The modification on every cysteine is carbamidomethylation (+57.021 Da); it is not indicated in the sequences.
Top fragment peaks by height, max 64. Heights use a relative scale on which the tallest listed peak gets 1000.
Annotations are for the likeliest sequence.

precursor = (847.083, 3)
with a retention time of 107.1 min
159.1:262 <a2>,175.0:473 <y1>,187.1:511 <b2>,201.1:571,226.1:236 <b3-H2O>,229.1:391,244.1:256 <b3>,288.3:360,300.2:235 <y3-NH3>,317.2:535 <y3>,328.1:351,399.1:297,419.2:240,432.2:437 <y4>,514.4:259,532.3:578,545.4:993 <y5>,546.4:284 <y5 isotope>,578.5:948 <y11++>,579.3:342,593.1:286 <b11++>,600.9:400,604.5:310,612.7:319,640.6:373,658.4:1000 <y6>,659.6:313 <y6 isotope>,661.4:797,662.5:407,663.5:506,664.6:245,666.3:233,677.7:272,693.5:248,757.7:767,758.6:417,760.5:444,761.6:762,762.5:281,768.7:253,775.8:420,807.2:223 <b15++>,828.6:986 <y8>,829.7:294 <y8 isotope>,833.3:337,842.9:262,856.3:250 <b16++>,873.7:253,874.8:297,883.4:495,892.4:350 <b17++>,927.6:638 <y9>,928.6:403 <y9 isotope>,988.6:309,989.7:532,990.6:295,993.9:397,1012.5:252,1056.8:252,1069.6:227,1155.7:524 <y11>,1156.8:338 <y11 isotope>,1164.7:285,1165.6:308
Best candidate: DAGEPFAHMVEAEPMVAVLLDAAR [0.99]
Elemental formula: C111H175N29O35S2 | Explained intensity: 41% | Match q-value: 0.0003 | Source protein: FAD-dependent monooxygenase (KEC54_11900, A0AAX3WNW0) | Protein positions: 118-141 | Protein's organism: Methylorubrum extorquens | Precursor neutral mass: 2538.227 Da

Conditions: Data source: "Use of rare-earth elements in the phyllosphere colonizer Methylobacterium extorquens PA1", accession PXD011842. Origin (species): Methylorubrum extorquens PA1. Proteins were subjected to digestion with trypsin. The mass spectrometer used was Orbitrap Fusion, with HCD as the fragmentation method. Fragment tolerance: 0.5 m/z.